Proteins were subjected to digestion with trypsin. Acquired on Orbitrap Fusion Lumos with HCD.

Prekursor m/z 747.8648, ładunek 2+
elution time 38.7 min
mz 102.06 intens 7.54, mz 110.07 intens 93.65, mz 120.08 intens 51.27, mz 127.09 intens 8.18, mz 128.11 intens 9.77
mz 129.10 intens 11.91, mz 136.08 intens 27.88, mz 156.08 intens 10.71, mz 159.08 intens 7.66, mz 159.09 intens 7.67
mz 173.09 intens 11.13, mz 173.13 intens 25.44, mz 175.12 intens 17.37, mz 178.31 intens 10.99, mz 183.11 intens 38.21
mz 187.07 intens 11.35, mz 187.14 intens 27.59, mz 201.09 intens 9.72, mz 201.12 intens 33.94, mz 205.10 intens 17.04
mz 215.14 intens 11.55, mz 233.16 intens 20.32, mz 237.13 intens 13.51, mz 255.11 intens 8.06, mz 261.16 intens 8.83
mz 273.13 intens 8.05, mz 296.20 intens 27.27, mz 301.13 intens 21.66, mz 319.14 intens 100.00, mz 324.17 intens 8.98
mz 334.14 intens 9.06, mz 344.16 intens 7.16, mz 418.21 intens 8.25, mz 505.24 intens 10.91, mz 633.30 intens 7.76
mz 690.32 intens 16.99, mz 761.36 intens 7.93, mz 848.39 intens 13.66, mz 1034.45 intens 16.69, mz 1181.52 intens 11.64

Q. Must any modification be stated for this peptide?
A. No, none.

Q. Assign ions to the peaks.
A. y2 319.14; y3 418.21; y4 505.24; y6 633.30; y7 690.32; y8 761.36; y9 848.39; y11 1034.45; y12 1181.52; b2 201.12; y2-H2O 301.13; b2-H2O 183.11; b3-H2O 296.20; a2 173.13; int(SA) 159.08; int(GE) 187.07; int(TI-CO) 187.14; int(FG) 205.10; int(TI) 215.14; int(IF-CO) 233.16; int(VH) 237.13; int(IF) 261.16; int(SVH) 324.17; int(FGE) 334.14; Imm-E 102.06; Imm-H 110.07; Imm-F 120.08; Imm-Y 136.08

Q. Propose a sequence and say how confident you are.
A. {"VTIFGESAGGASVHY": "confident, 99%"}

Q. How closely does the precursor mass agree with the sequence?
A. By calculation the m/z is 747.8648, which means an error of 0.0 ppm.

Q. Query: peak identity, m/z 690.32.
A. For m/z 690.32, the assignment is y7: the last 7 residues (GGASVHY), charge 1+.